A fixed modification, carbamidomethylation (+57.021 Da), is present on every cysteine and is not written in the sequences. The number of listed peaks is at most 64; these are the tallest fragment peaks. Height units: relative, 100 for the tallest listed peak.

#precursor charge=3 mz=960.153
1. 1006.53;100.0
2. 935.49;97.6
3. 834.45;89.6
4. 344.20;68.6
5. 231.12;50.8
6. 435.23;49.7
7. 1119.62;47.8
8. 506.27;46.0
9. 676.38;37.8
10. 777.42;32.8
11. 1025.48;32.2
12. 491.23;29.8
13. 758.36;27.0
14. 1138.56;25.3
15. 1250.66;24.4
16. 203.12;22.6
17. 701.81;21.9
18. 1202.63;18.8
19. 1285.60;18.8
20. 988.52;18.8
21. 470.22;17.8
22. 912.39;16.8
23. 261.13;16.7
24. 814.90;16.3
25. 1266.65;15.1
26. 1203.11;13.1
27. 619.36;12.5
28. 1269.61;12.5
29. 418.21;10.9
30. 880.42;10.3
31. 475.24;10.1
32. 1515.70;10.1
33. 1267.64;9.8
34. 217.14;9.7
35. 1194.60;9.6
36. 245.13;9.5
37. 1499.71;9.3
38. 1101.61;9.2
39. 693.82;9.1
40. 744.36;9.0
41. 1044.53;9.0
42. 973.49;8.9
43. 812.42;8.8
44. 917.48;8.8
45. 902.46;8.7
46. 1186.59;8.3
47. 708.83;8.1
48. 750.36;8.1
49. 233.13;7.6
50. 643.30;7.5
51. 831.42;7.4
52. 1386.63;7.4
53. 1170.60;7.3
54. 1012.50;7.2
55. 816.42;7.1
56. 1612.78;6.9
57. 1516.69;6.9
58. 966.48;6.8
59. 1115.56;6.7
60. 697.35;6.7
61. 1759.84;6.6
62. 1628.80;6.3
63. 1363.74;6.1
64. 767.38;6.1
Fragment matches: 1006.53 = y10, 935.49 = y9, 834.45 = y8, 344.20 = b3, 231.12 = b2, 435.23 = y3, 1119.62 = y11, 506.27 = y4, 676.38 = y6, 777.42 = y7, 491.23 = b4, 758.36 = b13++, 1250.66 = y12, 203.12 = a2, 701.81 = b12++, 988.52 = y10-H2O, 470.22 = int PEDK, 261.13 = int LM[+15.9949], 814.90 = b14++, 619.36 = y5, 418.21 = y3-NH3, 880.42 = b15++, 1515.70 = b13, 217.14 = int ML-CO, 1194.60 = y22++, 245.13 = int ML, 1101.61 = y11-H2O, 917.48 = y9-H2O, 902.46 = y17-H2O++, 233.13 = int LM[+15.9949]-CO, 1759.84 = b15, 1628.80 = b14, 1363.74 = y13
Likeliest peptide: VMLM[+15.9949]PEDKPETDLIMIATGTGIAPYR (very high, 99%)
Molecular formula: C126H208N30O40S3
Theoretical neutral mass: 2877.4326 Da
Matched intensity: 74%
Bonds covered: 15 of 25
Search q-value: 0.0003
Protein: ferredoxin--NADP(+) reductase (Esi_0112_0005, D8LCX8)
Organism: Ectocarpus siliculosus
Observed mass: 2877.437 Da

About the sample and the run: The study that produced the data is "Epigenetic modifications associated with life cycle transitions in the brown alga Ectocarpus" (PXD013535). The sample derives from Ectocarpus siliculosus. Enzymatic digestion was performed using trypsin. Instrument: Q Exactive HF-X (fragmentation by HCD).